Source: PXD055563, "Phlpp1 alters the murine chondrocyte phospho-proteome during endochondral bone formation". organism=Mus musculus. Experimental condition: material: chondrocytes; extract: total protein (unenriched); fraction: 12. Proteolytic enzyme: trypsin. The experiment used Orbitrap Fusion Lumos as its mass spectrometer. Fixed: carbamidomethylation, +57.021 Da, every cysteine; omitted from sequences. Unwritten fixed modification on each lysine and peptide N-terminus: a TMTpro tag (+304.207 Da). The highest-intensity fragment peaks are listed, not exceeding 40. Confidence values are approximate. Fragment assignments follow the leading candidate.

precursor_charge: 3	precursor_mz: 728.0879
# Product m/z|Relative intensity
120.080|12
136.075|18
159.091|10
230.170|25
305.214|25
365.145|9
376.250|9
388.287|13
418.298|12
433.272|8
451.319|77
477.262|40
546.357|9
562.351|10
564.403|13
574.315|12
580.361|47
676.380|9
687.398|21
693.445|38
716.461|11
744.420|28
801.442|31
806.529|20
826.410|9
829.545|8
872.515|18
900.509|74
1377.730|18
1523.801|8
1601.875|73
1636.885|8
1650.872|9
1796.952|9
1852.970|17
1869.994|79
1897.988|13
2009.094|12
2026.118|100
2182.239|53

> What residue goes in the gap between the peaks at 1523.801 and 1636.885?
The peaks are 113.084 apart, matching leucine or isoleucine (L/I) with residue mass 113.084.

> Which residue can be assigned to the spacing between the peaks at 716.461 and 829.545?
Peak-to-peak difference 113.084; matches leucine or isoleucine (L/I), residue mass 113.084.

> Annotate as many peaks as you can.
  451.319 y1 +K
  580.361 y2 +E
  1523.801 y10
  1636.885 y11 +L
  376.250 b1 +A
  433.272 b2 +G
  546.357 b3 +L
  716.461 b5 +LG
  829.545 b6 +L
  562.351 y2-H2O
  2182.239 p
  305.214 intact tag

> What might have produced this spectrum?
AGLLGLLEEMRDEK
Estimated confidence: near certain, 99%
Other candidates: none

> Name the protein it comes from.
Myosin-8 (Myh8, P13542), residues 770 to 783 (shared; other genes: 1).

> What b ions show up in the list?
b1, b2, b3, b5 and b6.

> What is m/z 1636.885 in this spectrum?
It is y11 at m/z 1636.885: the last 11 residues (LGLLEEMRDEK), charge 1+.